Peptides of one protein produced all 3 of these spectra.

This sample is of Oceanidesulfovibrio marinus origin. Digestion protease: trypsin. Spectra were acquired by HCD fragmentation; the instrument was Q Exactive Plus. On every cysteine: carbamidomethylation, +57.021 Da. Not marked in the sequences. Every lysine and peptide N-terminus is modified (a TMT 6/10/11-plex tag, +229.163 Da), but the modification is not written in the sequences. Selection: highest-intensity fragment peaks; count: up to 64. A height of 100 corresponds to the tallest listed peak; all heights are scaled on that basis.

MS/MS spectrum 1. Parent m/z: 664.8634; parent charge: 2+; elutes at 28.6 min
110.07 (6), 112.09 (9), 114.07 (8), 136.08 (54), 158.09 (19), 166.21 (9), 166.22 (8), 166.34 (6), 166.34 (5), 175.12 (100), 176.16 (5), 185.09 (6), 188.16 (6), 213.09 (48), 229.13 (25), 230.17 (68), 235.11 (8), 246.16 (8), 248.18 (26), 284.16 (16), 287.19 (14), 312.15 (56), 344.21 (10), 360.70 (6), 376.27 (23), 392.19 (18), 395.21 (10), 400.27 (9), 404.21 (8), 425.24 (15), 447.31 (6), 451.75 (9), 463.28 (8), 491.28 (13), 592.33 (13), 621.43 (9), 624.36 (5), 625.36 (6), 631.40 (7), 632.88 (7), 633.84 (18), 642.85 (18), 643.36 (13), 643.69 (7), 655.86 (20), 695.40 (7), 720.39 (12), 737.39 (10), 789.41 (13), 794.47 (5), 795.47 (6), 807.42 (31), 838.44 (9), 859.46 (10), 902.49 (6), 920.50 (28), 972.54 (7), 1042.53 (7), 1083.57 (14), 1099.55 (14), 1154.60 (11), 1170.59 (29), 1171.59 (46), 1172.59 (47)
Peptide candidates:
* GGFTAGSLYAR [almost certain]
Interpreted peaks: imm(R-NH3) 112.09, imm(Y) 136.08, y1-NH3 158.09, y1 175.12, y2-NH3 229.13, tag ion 230.17, internal YA 235.11, y2 246.16, b1 287.19, b2 344.21, y3-NH3 392.19, a3 463.28, b3 491.28, b4 592.33, prec-H2O^2 655.86, b6 720.39, y7 737.39, b7-H2O 789.41, b7 807.42, y8 838.44, b8-H2O 902.49, b8 920.50, y10 1042.53, b9 1083.57, b10 1154.60

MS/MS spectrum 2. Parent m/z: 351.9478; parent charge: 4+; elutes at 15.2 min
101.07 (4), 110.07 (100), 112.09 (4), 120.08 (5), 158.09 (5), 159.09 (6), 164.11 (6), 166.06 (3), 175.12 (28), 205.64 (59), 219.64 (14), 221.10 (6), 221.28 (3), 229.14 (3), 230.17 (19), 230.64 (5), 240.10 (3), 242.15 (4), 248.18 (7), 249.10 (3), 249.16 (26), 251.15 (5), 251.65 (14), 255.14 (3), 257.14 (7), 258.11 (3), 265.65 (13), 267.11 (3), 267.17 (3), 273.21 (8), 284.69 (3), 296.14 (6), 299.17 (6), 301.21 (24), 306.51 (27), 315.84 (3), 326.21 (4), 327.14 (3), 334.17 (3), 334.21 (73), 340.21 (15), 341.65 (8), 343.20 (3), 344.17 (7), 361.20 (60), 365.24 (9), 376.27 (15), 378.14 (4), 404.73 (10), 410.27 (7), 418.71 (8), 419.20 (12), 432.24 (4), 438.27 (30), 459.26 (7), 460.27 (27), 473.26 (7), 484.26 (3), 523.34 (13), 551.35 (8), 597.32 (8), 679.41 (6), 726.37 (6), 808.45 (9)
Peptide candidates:
* AHLQEHVWR [almost certain]
Interpreted peaks: imm(Q) 101.07, imm(H) 110.07, imm(R-NH3) 112.09, y1-NH3 158.09, imm(W) 159.09, y1 175.12, b2^2 219.64, tag ion 230.17, y3^2 230.64, internal QE-H2O 240.10, internal LQ 242.15, internal EH-H2O 249.10, internal HL 251.15, internal QE 258.11, internal EH 267.11, b3-H2O^2 267.17, a1 273.21, y4^2 299.17, b1 301.21, b6^3 315.84, b4^2 340.21, y2-NH3 344.17, y2 361.20, b5^2 404.73, a2 410.27, y6-H2O^2 418.71, y6-NH3^2 419.20, b2 438.27, y3 460.27, b6^2 473.26, y7^2 484.26, b3 551.35, y4 597.32, b4 679.41, y5 726.37, b5 808.45

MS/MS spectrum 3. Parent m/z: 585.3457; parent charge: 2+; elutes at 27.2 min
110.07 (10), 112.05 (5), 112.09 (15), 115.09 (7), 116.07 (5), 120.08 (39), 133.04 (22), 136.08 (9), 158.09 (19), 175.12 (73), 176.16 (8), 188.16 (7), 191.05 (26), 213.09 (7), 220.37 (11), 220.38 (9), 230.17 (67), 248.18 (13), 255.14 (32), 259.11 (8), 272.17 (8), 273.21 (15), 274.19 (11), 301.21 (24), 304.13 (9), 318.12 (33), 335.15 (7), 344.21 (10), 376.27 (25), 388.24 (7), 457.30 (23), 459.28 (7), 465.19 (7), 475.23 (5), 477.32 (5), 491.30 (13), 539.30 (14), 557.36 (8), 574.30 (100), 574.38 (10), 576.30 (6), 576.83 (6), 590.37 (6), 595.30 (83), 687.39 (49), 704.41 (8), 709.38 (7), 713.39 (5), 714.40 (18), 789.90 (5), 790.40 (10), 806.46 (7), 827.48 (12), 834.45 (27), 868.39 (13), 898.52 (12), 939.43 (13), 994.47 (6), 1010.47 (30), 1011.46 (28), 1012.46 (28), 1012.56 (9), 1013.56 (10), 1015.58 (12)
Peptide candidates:
* NLEQLAPR [almost certain]
Interpreted peaks: imm(R-NH3) 112.09, y1-NH3 158.09, y1 175.12, tag ion 230.17, y2-NH3 255.14, y2 272.17, b1 344.21, b2 457.30, prec-NH3^2 576.83, y6 713.39, b4 714.40, b5 827.48, b6 898.52

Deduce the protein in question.
endopeptidase La (DQK91_03750, A0A6P1ZN64).

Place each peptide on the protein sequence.
NLEQLAPR (283-290), AHLQEHVWR (458-466), GGFTAGSLYAR (780-790).

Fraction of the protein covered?
They account for 28 of the protein's 814 residues (3%).